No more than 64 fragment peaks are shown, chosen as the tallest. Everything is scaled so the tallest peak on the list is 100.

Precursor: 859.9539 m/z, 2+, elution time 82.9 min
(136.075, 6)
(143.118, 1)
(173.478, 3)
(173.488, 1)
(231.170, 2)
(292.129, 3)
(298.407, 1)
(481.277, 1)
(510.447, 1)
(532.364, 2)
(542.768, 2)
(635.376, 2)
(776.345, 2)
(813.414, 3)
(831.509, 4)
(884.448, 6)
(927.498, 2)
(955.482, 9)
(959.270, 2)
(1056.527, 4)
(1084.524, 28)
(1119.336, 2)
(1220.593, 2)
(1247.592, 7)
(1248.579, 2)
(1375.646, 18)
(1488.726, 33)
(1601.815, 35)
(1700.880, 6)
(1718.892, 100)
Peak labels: y2 (231.170); y5 (635.376); b7 (813.414); b8 (884.448); b9 (955.482); b10 (1084.524); b10 2+ (542.768); b11 (1247.592); b12 (1375.646); b13 (1488.726); b14 (1601.815); a2 (143.118); a10 (1056.527); p (1718.892); internal-YQ (292.129); Y immonium (136.075)
Best hit: AVLDREEAAEYQLLV 99%
Modified residues: none | Error: +2.7 ppm | Intensity explained: 90% | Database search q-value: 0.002 | Source protein: Cadherin EGF LAG seven-pass G-type receptor 1 (CELSR1, Q9NYQ6) | Position in protein: 413-427

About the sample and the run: The sample is from Homo sapiens. Conditions of this sample: run type: fraction series; strain: SK-N-MC expressing HLA-A*02:01; material: cells; health: Ewing sarcoma; treatment: untreated; extract: HLA class I peptides (bb7.2 immunoprecipitation); fraction: 8. Was there a digestion step? No, the peptides were measured without protease treatment. Mass spectrometer: Orbitrap Fusion.